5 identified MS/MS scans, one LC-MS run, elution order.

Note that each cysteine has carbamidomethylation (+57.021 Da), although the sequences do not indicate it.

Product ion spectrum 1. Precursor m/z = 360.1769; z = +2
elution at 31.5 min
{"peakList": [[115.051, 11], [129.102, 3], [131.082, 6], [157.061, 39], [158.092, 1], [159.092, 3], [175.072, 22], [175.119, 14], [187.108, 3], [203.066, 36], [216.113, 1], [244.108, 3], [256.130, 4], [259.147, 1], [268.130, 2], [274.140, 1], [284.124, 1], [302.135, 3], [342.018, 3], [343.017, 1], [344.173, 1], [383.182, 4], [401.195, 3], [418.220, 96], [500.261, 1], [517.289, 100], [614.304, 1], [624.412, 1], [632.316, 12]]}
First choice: SDVGWR (fairly confident, 95%)
Theoretical neutral mass: 718.3398 Da
Backbone bonds with an ion: 4 of 5
Fragment ions:
ion	m/z
y4	517.289
y3	418.220
b2	203.066
a2	175.072
y1	175.119
y5	632.316
b3	302.135
int GW	244.108
immonium W	159.092
y3-NH3	401.195
y5-H2O	614.304
int GW-CO	216.113
b3-H2O	284.124
y4-NH3	500.261
y2-NH3	344.173
a3	274.140
y1-NH3	158.092
y4²⁺	259.147

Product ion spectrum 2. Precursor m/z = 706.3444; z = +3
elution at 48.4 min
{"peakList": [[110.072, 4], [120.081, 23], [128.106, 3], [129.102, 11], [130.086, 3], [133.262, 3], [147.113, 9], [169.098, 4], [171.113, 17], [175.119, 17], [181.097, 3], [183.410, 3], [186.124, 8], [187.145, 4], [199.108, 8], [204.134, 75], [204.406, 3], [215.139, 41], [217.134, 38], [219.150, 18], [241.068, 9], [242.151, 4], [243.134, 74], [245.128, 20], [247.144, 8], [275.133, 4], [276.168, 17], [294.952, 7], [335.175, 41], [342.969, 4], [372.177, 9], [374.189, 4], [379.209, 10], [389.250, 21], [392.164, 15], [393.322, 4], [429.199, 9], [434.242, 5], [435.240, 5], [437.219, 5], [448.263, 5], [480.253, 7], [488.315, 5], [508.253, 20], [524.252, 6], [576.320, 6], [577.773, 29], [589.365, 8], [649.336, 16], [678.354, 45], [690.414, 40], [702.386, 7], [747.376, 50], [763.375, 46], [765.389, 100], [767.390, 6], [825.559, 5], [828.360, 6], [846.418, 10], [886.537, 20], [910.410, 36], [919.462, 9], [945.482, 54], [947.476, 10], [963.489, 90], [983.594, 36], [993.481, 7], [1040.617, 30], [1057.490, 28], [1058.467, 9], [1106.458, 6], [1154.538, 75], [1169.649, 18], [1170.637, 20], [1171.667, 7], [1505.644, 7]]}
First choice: LGAHEGLSPTPFM[Oxidation]NSNLMGK (confident, 99%)
Theoretical neutral mass: 2116.0081 Da
Backbone bonds with an ion: 15 of 19
Fragment ions:
ion	m/z
b8	765.389
b10	963.489
y10	1154.538
y2	204.134
b10-H2O	945.482
b8-H2O	747.376
y7	763.375
b7	678.354
y3	335.175
int PF-CO	217.134
y8	910.410
y10²⁺	577.773
y9	1057.490
immonium F	120.081
b5	508.253
int PF	245.128
b2	171.113
y6	649.336
int PFM[Oxidation]	392.164
y1-H2O	129.102
y8-CH4SO	846.418
b4	379.209
y1	147.113
y2-H2O	186.124
int PT	199.108
y19-H2O²⁺	993.481
y4	448.263
int HEGL	437.219
immonium H	110.072
b8-H2O²⁺	374.189
b3	242.151
y1-NH3	130.086
int PT-H2O	181.097

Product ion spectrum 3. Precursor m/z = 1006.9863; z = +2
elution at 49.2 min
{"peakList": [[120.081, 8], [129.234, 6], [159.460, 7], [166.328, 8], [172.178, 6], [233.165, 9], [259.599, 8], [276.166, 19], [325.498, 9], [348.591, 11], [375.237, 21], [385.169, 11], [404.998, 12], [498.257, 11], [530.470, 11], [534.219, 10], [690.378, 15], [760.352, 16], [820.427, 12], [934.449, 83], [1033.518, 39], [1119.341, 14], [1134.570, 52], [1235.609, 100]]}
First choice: LFDDSTVTTVDESQ[Deamidated]VVTR (fairly confident, 90%)
Theoretical neutral mass: 2011.9586 Da
Backbone bonds with an ion: 7 of 17
Fragment ions:
ion	m/z
y11	1235.609
y8	934.449
y10	1134.570
y9	1033.518
y3	375.237
y2	276.166
b7-H2O	760.352
y6	690.378
a2	233.165
immonium F	120.081

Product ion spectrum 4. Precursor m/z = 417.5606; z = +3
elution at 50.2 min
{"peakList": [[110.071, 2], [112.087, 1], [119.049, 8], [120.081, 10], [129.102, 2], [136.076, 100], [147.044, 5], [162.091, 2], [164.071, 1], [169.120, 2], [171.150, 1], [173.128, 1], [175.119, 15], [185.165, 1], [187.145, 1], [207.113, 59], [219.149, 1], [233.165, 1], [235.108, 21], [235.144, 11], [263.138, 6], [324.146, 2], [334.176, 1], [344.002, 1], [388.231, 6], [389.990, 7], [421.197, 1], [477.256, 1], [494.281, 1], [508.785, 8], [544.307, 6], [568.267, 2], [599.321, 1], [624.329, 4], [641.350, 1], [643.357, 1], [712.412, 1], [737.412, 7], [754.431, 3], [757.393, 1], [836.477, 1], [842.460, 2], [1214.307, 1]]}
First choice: YAYVLFYRR (confident, 99%)
Theoretical neutral mass: 1249.6608 Da
Backbone bonds with an ion: 6 of 8
Fragment ions:
ion	m/z
immonium Y	136.076
a2	207.113
b2	235.108
y1	175.119
int YV-CO	235.144
immonium F	120.081
y7²⁺	508.785
y5-NH3	737.412
int YV	263.138
y8²⁺	544.307
y4-NH3	624.329
y5	754.431
y4	641.350
int AYV	334.176
b6	757.393
y3-NH3	477.256
y6-NH3	836.477
y3	494.281
immonium R-NH3	112.087

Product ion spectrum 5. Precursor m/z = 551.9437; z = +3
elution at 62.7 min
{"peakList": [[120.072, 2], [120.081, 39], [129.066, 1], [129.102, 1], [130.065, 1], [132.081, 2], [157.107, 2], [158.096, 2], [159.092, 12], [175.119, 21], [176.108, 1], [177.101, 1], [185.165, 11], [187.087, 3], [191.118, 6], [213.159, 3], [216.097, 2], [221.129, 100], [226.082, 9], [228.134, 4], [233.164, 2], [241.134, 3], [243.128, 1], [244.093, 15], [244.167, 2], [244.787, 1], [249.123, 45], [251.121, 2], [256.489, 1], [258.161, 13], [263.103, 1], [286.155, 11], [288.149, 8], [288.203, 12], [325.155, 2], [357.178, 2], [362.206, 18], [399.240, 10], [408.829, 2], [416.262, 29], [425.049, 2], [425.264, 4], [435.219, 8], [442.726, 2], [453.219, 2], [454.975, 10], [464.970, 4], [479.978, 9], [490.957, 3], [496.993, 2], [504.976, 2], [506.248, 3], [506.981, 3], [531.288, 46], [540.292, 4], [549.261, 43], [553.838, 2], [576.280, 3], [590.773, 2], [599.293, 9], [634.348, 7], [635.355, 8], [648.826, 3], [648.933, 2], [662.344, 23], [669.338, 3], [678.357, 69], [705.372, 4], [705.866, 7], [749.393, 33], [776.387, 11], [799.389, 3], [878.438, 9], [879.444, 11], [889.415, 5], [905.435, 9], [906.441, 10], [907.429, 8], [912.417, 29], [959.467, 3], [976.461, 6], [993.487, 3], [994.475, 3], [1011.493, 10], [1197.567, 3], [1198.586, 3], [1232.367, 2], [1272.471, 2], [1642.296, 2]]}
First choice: RMFNLNEAFDQLR (confident, 99%)
Theoretical neutral mass: 1652.8093 Da
Backbone bonds with an ion: 11 of 12
Fragment ions:
ion	m/z
y5	678.357
y4	531.288
b4	549.261
immonium F	120.081
y6	749.393
y3	416.262
b5	662.344
y1	175.119
int NE	244.093
y2	288.203
b6	776.387
b7 isotope	906.441
int NE-H2O	226.082
b7	905.435
y7	878.438
b2	288.149
b3	435.219
a5	634.348
b8	976.461
int NL	228.134
int NE-CO	216.097
int LNE	357.178
y1-H2O	157.107
b7²⁺	453.219
int FD	263.103

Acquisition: Sample from Homo sapiens. Protein cleavage by trypsin. Peptide fragmentation: HCD.